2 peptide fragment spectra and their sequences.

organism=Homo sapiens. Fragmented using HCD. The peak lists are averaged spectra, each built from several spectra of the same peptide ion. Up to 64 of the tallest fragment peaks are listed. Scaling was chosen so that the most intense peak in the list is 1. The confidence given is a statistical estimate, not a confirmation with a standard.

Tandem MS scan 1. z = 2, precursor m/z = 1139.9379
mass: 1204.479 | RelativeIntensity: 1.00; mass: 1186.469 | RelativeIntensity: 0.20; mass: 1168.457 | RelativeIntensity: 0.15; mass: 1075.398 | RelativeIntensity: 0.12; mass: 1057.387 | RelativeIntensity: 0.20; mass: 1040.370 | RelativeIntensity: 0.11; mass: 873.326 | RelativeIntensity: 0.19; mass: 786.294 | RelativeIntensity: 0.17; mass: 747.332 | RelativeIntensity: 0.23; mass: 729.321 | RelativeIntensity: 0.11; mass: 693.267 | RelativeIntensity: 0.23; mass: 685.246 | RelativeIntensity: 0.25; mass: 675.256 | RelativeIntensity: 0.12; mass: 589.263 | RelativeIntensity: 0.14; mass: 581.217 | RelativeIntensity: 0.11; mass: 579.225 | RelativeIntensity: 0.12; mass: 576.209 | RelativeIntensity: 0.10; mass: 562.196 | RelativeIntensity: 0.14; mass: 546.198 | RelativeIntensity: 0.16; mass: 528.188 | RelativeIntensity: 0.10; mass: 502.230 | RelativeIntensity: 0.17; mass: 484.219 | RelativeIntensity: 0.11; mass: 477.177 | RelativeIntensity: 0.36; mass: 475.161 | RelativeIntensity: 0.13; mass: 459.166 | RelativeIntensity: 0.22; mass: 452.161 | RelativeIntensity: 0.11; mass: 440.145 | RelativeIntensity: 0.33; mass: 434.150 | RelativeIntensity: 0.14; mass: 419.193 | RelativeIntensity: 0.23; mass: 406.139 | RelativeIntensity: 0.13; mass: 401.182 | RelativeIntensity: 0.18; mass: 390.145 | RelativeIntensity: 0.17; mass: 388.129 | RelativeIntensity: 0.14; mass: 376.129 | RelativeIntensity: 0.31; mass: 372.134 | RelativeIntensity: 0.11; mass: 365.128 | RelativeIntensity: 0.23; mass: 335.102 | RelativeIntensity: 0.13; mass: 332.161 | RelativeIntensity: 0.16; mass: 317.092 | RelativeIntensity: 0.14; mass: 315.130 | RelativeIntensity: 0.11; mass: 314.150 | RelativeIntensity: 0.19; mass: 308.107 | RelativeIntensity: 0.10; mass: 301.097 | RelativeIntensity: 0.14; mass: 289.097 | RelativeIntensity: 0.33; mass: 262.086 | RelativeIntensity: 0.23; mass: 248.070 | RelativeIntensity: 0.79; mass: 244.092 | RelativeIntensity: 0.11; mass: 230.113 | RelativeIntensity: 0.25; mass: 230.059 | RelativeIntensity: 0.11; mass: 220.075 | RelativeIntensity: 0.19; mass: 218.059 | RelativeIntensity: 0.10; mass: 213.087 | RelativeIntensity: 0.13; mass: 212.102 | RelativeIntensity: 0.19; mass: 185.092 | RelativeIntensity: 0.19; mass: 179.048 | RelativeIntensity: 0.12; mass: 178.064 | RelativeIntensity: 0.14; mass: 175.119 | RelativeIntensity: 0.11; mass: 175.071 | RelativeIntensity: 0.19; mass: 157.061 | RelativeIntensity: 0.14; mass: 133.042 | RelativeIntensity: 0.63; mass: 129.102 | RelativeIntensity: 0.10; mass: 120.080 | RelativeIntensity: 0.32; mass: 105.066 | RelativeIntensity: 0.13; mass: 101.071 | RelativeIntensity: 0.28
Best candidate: SC(cam)QTSFC(cam)GFPSFSTSGTC(cam)SSS
Probability: 90%
PTMs: carbamidomethylation on C2, carbamidomethylation on C7 and carbamidomethylation on C18 | Calculated mass: 2277.8613 Da
Peak assignments:
mass: 1204.479 | RelativeIntensity: 1.00 | ann: y12; mass: 1186.469 | RelativeIntensity: 0.20 | ann: y12-H2O; mass: 1168.457 | RelativeIntensity: 0.15 | ann: ?; mass: 1075.398 | RelativeIntensity: 0.12 | ann: b9; mass: 1057.387 | RelativeIntensity: 0.20 | ann: b9-H2O; mass: 1040.370 | RelativeIntensity: 0.11 | ann: ?; mass: 873.326 | RelativeIntensity: 0.19 | ann: y9; mass: 786.294 | RelativeIntensity: 0.17 | ann: y8; mass: 747.332 | RelativeIntensity: 0.23 | ann: ?; mass: 729.321 | RelativeIntensity: 0.11 | ann: ?; mass: 693.267 | RelativeIntensity: 0.23 | ann: b6-H2O; mass: 685.246 | RelativeIntensity: 0.25 | ann: y7; mass: 675.256 | RelativeIntensity: 0.12 | ann: ?; mass: 589.263 | RelativeIntensity: 0.14 | ann: ?; mass: 581.217 | RelativeIntensity: 0.11 | ann: ?; mass: 579.225 | RelativeIntensity: 0.12 | ann: ?; mass: 576.209 | RelativeIntensity: 0.10 | ann: ?; mass: 562.196 | RelativeIntensity: 0.14 | ann: ?; mass: 546.198 | RelativeIntensity: 0.16 | ann: b5-H2O; mass: 528.188 | RelativeIntensity: 0.10 | ann: ?; mass: 502.230 | RelativeIntensity: 0.17 | ann: ?; mass: 484.219 | RelativeIntensity: 0.11 | ann: ?; mass: 477.177 | RelativeIntensity: 0.36 | ann: b4; mass: 475.161 | RelativeIntensity: 0.13 | ann: ?; mass: 459.166 | RelativeIntensity: 0.22 | ann: b4-H2O; mass: 452.161 | RelativeIntensity: 0.11 | ann: internal SFC(cam)G; mass: 440.145 | RelativeIntensity: 0.33 | ann: y4; mass: 434.150 | RelativeIntensity: 0.14 | ann: ?; mass: 419.193 | RelativeIntensity: 0.23 | ann: internal PSFS; mass: 406.139 | RelativeIntensity: 0.13 | ann: internal SGTC(cam); mass: 401.182 | RelativeIntensity: 0.18 | ann: ?; mass: 390.145 | RelativeIntensity: 0.17 | ann: internal C(cam)QT; mass: 388.129 | RelativeIntensity: 0.14 | ann: ?; mass: 376.129 | RelativeIntensity: 0.31 | ann: b3; mass: 372.134 | RelativeIntensity: 0.11 | ann: internal C(cam)QT-H2O; mass: 365.128 | RelativeIntensity: 0.23 | ann: internal FC(cam)G; mass: 335.102 | RelativeIntensity: 0.13 | ann: internal C(cam)SS; mass: 332.161 | RelativeIntensity: 0.16 | ann: internal FPS; mass: 317.092 | RelativeIntensity: 0.14 | ann: internal C(cam)SS-H2O; mass: 315.130 | RelativeIntensity: 0.11 | ann: ?; mass: 314.150 | RelativeIntensity: 0.19 | ann: internal FPS-H2O; mass: 308.107 | RelativeIntensity: 0.10 | ann: internal FC(cam); mass: 301.097 | RelativeIntensity: 0.14 | ann: ?; mass: 289.097 | RelativeIntensity: 0.33 | ann: internal C(cam)Q; mass: 262.086 | RelativeIntensity: 0.23 | ann: internal TC(cam); mass: 248.070 | RelativeIntensity: 0.79 | ann: b2; mass: 244.092 | RelativeIntensity: 0.11 | ann: ?; mass: 230.113 | RelativeIntensity: 0.25 | ann: internal QT; mass: 230.059 | RelativeIntensity: 0.11 | ann: b2-H2O; mass: 220.075 | RelativeIntensity: 0.19 | ann: a2; mass: 218.059 | RelativeIntensity: 0.10 | ann: internal C(cam)G; mass: 213.087 | RelativeIntensity: 0.13 | ann: ?; mass: 212.102 | RelativeIntensity: 0.19 | ann: internal QT-H2O; mass: 185.092 | RelativeIntensity: 0.19 | ann: internal PS; mass: 179.048 | RelativeIntensity: 0.12 | ann: ?; mass: 178.064 | RelativeIntensity: 0.14 | ann: ?; mass: 175.119 | RelativeIntensity: 0.11 | ann: ?; mass: 175.071 | RelativeIntensity: 0.19 | ann: y2-H2O; mass: 157.061 | RelativeIntensity: 0.14 | ann: ?; mass: 133.042 | RelativeIntensity: 0.63 | ann: immonium C(cam); mass: 129.102 | RelativeIntensity: 0.10 | ann: ?; mass: 120.080 | RelativeIntensity: 0.32 | ann: immonium F; mass: 105.066 | RelativeIntensity: 0.13 | ann: ?; mass: 101.071 | RelativeIntensity: 0.28 | ann: immonium Q

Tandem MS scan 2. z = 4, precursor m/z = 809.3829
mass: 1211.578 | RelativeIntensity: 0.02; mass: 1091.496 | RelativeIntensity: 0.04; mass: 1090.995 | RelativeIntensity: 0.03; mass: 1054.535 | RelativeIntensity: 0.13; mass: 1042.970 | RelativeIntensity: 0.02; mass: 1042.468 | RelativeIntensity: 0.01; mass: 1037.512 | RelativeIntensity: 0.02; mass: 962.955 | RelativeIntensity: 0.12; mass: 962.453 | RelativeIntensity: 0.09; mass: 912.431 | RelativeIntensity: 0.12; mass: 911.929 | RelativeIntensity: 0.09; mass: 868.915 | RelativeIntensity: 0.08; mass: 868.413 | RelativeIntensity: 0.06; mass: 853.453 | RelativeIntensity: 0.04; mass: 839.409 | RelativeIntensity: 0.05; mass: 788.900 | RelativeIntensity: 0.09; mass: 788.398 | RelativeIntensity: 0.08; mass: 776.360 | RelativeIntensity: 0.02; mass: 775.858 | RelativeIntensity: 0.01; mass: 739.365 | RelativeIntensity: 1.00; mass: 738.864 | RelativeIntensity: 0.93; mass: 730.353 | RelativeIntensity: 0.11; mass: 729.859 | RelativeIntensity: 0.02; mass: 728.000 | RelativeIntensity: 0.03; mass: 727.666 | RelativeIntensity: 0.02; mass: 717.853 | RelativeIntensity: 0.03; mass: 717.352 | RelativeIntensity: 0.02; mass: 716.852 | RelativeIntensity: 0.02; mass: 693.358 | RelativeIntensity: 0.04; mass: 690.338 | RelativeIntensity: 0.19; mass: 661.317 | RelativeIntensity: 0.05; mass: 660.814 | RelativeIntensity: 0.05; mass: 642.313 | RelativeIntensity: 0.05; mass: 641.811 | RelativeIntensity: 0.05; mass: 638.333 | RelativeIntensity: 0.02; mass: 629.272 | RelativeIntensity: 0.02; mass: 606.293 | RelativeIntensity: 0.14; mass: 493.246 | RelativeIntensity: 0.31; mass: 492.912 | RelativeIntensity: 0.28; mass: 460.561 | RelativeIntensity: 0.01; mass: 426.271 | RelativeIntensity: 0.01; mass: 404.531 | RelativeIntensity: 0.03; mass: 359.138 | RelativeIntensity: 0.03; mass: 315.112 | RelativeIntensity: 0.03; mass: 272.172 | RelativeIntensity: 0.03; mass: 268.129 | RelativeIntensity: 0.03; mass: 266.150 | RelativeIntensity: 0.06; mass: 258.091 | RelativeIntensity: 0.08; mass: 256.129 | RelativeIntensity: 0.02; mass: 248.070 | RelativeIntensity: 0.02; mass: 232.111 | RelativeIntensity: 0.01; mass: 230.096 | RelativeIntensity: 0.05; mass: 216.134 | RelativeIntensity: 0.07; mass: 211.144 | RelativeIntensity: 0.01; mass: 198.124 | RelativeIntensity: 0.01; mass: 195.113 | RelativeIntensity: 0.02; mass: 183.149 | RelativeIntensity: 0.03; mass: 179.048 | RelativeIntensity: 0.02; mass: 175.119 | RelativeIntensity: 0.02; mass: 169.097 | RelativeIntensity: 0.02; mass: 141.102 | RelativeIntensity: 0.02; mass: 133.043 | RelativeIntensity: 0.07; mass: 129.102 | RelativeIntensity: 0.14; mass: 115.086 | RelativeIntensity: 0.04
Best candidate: SKPIGPC(cam)LSNPC(cam)TSC(cam)VPPAPC(cam)TPC(cam)APRPR
Probability: 99%
PTMs: carbamidomethylation on C7, carbamidomethylation on C12, carbamidomethylation on C15, carbamidomethylation on C21 and carbamidomethylation on C24 | Calculated mass: 3233.5025 Da
Peak assignments:
mass: 1211.578 | RelativeIntensity: 0.02 | ann: y10; mass: 1091.496 | RelativeIntensity: 0.04 | ann: y19^2 isotope; mass: 1090.995 | RelativeIntensity: 0.03 | ann: y19^2; mass: 1054.535 | RelativeIntensity: 0.13 | ann: b10; mass: 1042.970 | RelativeIntensity: 0.02 | ann: y18^2 isotope; mass: 1042.468 | RelativeIntensity: 0.01 | ann: y18^2; mass: 1037.512 | RelativeIntensity: 0.02 | ann: b10-NH3; mass: 962.955 | RelativeIntensity: 0.12 | ann: y17^2 isotope; mass: 962.453 | RelativeIntensity: 0.09 | ann: y17^2; mass: 912.431 | RelativeIntensity: 0.12 | ann: y16^2 isotope; mass: 911.929 | RelativeIntensity: 0.09 | ann: y16^2; mass: 868.915 | RelativeIntensity: 0.08 | ann: y15^2 isotope; mass: 868.413 | RelativeIntensity: 0.06 | ann: y15^2; mass: 853.453 | RelativeIntensity: 0.04 | ann: b8; mass: 839.409 | RelativeIntensity: 0.05 | ann: ?; mass: 788.900 | RelativeIntensity: 0.09 | ann: y14^2 isotope; mass: 788.398 | RelativeIntensity: 0.08 | ann: y14^2; mass: 776.360 | RelativeIntensity: 0.02 | ann: ?; mass: 775.858 | RelativeIntensity: 0.01 | ann: ?; mass: 739.365 | RelativeIntensity: 1.00 | ann: y6-NH3; mass: 738.864 | RelativeIntensity: 0.93 | ann: y13^2; mass: 730.353 | RelativeIntensity: 0.11 | ann: y13-NH3^2; mass: 729.859 | RelativeIntensity: 0.02 | ann: y13-H2O^2; mass: 728.000 | RelativeIntensity: 0.03 | ann: y19^3 isotope; mass: 727.666 | RelativeIntensity: 0.02 | ann: y19^3; mass: 717.853 | RelativeIntensity: 0.03 | ann: ?; mass: 717.352 | RelativeIntensity: 0.02 | ann: ?; mass: 716.852 | RelativeIntensity: 0.02 | ann: ?; mass: 693.358 | RelativeIntensity: 0.04 | ann: ?; mass: 690.338 | RelativeIntensity: 0.19 | ann: y12^2; mass: 661.317 | RelativeIntensity: 0.05 | ann: ?; mass: 660.814 | RelativeIntensity: 0.05 | ann: ?; mass: 642.313 | RelativeIntensity: 0.05 | ann: y11^2 isotope; mass: 641.811 | RelativeIntensity: 0.05 | ann: y11^2; mass: 638.333 | RelativeIntensity: 0.02 | ann: internal PIGPC(cam)L; mass: 629.272 | RelativeIntensity: 0.02 | ann: ?; mass: 606.293 | RelativeIntensity: 0.14 | ann: y10^2; mass: 493.246 | RelativeIntensity: 0.31 | ann: y13^3 isotope; mass: 492.912 | RelativeIntensity: 0.28 | ann: y13^3; mass: 460.561 | RelativeIntensity: 0.01 | ann: y12^3; mass: 426.271 | RelativeIntensity: 0.01 | ann: b4; mass: 404.531 | RelativeIntensity: 0.03 | ann: y10^3; mass: 359.138 | RelativeIntensity: 0.03 | ann: internal PC(cam)T; mass: 315.112 | RelativeIntensity: 0.03 | ann: internal GPC(cam); mass: 272.172 | RelativeIntensity: 0.03 | ann: y2; mass: 268.129 | RelativeIntensity: 0.03 | ann: ?; mass: 266.150 | RelativeIntensity: 0.06 | ann: internal PPA; mass: 258.091 | RelativeIntensity: 0.08 | ann: internal PC(cam); mass: 256.129 | RelativeIntensity: 0.02 | ann: ?; mass: 248.070 | RelativeIntensity: 0.02 | ann: internal SC(cam); mass: 232.111 | RelativeIntensity: 0.01 | ann: ?; mass: 230.096 | RelativeIntensity: 0.05 | ann: internal PC(cam)-CO; mass: 216.134 | RelativeIntensity: 0.07 | ann: b2; mass: 211.144 | RelativeIntensity: 0.01 | ann: internal PI; mass: 198.124 | RelativeIntensity: 0.01 | ann: b2-H2O; mass: 195.113 | RelativeIntensity: 0.02 | ann: internal PP; mass: 183.149 | RelativeIntensity: 0.03 | ann: internal PI-CO; mass: 179.048 | RelativeIntensity: 0.02 | ann: ?; mass: 175.119 | RelativeIntensity: 0.02 | ann: y1; mass: 169.097 | RelativeIntensity: 0.02 | ann: internal PA; mass: 141.102 | RelativeIntensity: 0.02 | ann: internal PA-CO; mass: 133.043 | RelativeIntensity: 0.07 | ann: immonium C(cam); mass: 129.102 | RelativeIntensity: 0.14 | ann: ?; mass: 115.086 | RelativeIntensity: 0.04 | ann: ?